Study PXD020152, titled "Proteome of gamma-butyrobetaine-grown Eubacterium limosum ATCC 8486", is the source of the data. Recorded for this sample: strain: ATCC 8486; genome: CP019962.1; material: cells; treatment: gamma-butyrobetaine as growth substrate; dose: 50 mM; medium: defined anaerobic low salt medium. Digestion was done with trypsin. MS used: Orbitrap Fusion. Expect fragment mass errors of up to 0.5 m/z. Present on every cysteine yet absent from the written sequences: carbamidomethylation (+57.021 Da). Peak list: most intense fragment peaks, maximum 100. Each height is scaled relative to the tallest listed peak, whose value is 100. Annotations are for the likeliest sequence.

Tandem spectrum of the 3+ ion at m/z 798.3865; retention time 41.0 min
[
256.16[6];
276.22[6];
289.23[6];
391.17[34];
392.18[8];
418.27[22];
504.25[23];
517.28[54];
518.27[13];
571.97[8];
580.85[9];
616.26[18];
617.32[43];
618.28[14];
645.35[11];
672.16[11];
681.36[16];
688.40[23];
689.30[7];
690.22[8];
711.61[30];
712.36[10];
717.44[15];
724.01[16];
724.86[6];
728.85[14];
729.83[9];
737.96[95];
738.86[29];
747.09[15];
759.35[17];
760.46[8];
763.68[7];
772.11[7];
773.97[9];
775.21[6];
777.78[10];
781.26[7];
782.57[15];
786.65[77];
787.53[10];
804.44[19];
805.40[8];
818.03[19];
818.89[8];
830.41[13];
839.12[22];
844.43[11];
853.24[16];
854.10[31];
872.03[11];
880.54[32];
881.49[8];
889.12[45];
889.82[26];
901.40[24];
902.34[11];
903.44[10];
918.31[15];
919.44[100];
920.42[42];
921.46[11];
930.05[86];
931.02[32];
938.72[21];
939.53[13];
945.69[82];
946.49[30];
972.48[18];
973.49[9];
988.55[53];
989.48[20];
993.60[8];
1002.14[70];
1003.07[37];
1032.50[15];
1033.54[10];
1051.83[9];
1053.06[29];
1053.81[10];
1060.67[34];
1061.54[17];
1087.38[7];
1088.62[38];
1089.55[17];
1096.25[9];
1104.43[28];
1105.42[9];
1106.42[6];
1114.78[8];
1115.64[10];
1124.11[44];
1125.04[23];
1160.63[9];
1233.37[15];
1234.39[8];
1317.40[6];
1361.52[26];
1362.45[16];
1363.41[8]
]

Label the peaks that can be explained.
289.23: y3 +AAK; 418.27: y4 +E; 517.28: y5 +V; 616.26: y6 +V; 717.44: y7 +T; 804.44: y8 +S; 919.44: y9 +D; 1032.50: y10 +I; 1160.63: y11 +Q; 580.85: y11 2+; 645.35: y12 2+ +E; 1060.67: y19 2+; 1096.25: y20 2+ +A; 690.22: b7; 918.31: b9 +DL; 1104.43: b10 +W; 1233.37: b11 +E; 617.32: b11 2+; 1361.52: b12 +Q; 681.36: b12 2+; 737.96: b13 2+ +I; 839.12: b15 2+ +DS; 988.55: b18 2+ +TVV; 1053.06: b19 2+ +E; 1088.62: b20 2+ +A; 1124.11: b21 2+ +A; 256.16: b3-H2O; 880.54: b16-H2O 2+; 938.72: y17 2+ or b17 2+; 920.42: y9 13C; 1033.54: y10 13C; 1105.42: b10 13C; 1234.39: b11 13C; 1362.45: b12 13C

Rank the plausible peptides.
TTAPFGDDLWEQIDSTVVEAAK [99%]